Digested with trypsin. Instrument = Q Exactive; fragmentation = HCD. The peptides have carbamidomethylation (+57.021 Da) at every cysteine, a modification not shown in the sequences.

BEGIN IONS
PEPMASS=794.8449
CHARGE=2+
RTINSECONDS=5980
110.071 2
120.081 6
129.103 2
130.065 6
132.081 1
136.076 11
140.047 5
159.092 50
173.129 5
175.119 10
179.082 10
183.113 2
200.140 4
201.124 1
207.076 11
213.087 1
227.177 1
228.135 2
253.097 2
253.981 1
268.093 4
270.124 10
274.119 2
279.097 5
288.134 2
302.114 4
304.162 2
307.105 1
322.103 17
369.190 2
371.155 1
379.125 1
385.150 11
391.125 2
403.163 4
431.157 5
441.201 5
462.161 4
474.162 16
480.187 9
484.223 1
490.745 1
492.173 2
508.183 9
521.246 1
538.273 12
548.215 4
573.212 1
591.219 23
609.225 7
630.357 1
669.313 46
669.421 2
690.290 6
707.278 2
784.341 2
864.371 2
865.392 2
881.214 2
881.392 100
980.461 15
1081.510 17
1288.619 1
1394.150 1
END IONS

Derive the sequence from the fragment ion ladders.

Precursor m/z = 794.8449, charge = 2+, neutral mass = 1587.675 Da.

y series, C-terminal end first, starting from the mass of water plus a proton (19.018):
y1 175.119: +156.101 = R
y2 304.162: +129.043 = E
y4 538.273: +234.111 = a gap that fits A + Y, or F + S, or H + P (order open)
y5 669.313: +131.040 = M
y6 784.341: +115.028 = D
y7 881.392: +97.051 = P
y8 980.461: +99.069 = V
y9 1081.510: +101.049 = T
Delta mass, final y ion to intact peptide (MH+): 507.17 = a gap (residues unknown)

b ladder, starting at 1.007 for a proton, read from the N-terminus:
b1 207.076: +206.069 = Y with the terminal +43.01
b2 322.103: +115.027 = D
b3 508.183: +186.080 = W
b4 609.225: +101.042 = T

From these steps alone: [Carbamyl]-YDWTVPDM<234.111>ER.

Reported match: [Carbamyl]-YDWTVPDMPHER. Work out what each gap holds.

Gap 234.111 -> PH (234.112)
The peptide's calculated mass is 1587.678 Da.

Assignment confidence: 0.90
Fragment ions: 110.071 imm H; 136.076 imm Y; 159.092 imm W; 173.129 internal TV-28; 175.119 y1; 179.082 a1; 183.113 internal TV-18; 201.124 internal TV; 207.076 b1; 213.087 internal PD; 270.124 internal WT-18; 274.119 internal DW-28; 288.134 internal WT; 302.114 internal DW; 304.162 y2; 322.103 b2; 385.150 internal DWT-18; 403.163 internal DWT; 441.201 y7^2; 480.187 a3; 508.183 b3; 521.246 y4-17; 538.273 y4; 591.219 b4-18; 609.225 b4; 669.313 y5; 690.290 b5-18; 707.278 internal PDMPHE; 784.341 y6; 864.371 y7-17; 881.392 y7; 980.461 y8; 1081.510 y9